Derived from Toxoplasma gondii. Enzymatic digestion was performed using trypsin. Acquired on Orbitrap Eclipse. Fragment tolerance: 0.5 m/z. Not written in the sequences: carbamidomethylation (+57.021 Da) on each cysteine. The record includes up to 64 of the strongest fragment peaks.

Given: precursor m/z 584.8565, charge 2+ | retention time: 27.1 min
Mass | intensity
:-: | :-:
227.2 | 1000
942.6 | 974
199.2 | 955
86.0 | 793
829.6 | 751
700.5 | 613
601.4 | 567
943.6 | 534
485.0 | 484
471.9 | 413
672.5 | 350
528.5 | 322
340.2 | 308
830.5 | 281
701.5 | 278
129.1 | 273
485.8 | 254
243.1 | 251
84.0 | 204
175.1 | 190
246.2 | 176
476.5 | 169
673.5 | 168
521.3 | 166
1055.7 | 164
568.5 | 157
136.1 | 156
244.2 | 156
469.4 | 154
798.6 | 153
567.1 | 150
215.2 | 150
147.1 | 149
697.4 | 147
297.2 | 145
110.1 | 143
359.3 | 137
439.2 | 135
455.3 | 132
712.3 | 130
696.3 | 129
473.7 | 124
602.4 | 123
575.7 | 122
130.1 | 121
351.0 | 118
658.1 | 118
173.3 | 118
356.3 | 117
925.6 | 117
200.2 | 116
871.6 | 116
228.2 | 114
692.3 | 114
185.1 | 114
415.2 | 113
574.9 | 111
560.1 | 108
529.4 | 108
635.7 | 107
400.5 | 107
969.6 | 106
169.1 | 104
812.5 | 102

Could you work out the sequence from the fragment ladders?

In neutral form, the 2+ precursor at m/z 584.8565 has a mass of 1167.698 Da.

Stepping through the y ions from the C-terminus, beginning from water plus a proton (19.018):
y1 147.1: +128.1 = K/Q
y2 244.2: +97.1 = P
y3 400.5: +156.3 = R
y5 601.4: +200.9 = a mass that would fit N + S
y6 700.5: +99.1 = V
y7 829.6: +129.1 = E
y8 942.6: +113.0 = L/I
y9 1055.7: +113.1 = L/I
Taking the last y ion from MH+ leaves 113.0 = L/I

b-ion series, N-terminus onward, starting at 1.007 (a proton):
b2 227.2: +226.2 = a mass that would fit E + P, or L/I + L/I
b3 340.2: +113.0 = L/I
b4 469.4: +129.2 = E
b5 568.5: +99.1 = V
b ion 925.6: +357.1 = residues not identified by this step
From the last b ion to the whole peptide (MH+, less water): 225.1 = a mass that would fit K/Q + P

These steps get as far as LLLEV<gap 200.9>RP(K/Q), leaving the gaps open. I and L are not distinguished.

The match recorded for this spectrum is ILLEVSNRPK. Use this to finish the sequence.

200.9: SN, 201.075 by calculation
The peptide's calculated mass is 1167.698 Da.

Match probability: 99%
Labelled peaks:
* 227.2 = b2
* 942.6 = y8
* 199.2 = a2
* 829.6 = y7
* 700.5 = y6
* 601.4 = y5
* 943.6 = y8 isotope
* 471.9 = y8^2+
* 528.5 = y9^2+
* 340.2 = b3
* 830.5 = y7 isotope
* 701.5 = y6 isotope
* 129.1 = y1-H2O
* 1055.7 = y9
* 568.5 = b5
* 244.2 = y2
* 469.4 = b4
* 147.1 = y1
* 602.4 = y5 isotope
* 351.0 = y6^2+
* 925.6 = b8
* 400.5 = y3
* 812.5 = y7-NH3